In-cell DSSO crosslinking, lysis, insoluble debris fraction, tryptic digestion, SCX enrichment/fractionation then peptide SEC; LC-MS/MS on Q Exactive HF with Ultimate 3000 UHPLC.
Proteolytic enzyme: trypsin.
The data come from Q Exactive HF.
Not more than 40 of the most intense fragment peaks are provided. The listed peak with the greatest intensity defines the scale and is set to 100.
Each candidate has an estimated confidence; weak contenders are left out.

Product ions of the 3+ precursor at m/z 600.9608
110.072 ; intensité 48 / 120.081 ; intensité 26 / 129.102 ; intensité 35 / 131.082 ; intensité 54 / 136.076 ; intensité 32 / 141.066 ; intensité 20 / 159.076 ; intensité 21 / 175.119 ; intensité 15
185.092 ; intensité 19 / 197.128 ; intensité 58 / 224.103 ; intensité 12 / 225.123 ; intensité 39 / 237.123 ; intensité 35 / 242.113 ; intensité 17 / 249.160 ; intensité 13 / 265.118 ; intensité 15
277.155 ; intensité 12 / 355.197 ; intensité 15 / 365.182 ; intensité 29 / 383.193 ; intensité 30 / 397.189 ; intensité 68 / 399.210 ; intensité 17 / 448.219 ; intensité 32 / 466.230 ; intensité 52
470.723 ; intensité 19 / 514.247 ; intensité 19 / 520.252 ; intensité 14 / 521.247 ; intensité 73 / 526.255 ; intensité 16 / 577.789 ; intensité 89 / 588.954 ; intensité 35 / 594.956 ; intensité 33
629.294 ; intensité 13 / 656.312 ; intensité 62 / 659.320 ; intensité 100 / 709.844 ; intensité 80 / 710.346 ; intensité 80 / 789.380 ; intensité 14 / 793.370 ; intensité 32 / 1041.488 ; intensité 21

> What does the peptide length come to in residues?
16 residues long.

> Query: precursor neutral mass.
M = (m/z − 1.00728) × 3 = 1799.861 Da.

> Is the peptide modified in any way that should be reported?
Yes. What should be reported: cyclisation to pyroglutamate on the N-terminus.

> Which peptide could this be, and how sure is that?
(-17.03)-QLGTTYLTFHGAEHSR (0.99)

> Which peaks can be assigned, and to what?
  110.072 imm(H)
  120.081 imm(F)
  131.082 int GT-CO
  136.076 imm(Y)
  141.066 int GT-H2O
  159.076 int GT
  175.119 y1
  197.128 a2
  225.123 b2
  249.160 int YL-CO
  265.118 b3-NH3
  277.155 int YL
  355.197 a4
  365.182 b4-H2O
  383.193 b4
  397.189 y7²⁺
  399.210 y3
  466.230 b5-H2O
  470.723 y8²⁺
  521.247 y9²⁺
  526.255 y14³⁺
  577.789 y10²⁺
  594.956 parent-H2O³⁺
  629.294 b6-H2O
  656.312 y6
  659.320 y11²⁺
  709.844 y12²⁺
  710.346 y12²⁺ M+1
  793.370 y7
  1041.488 y9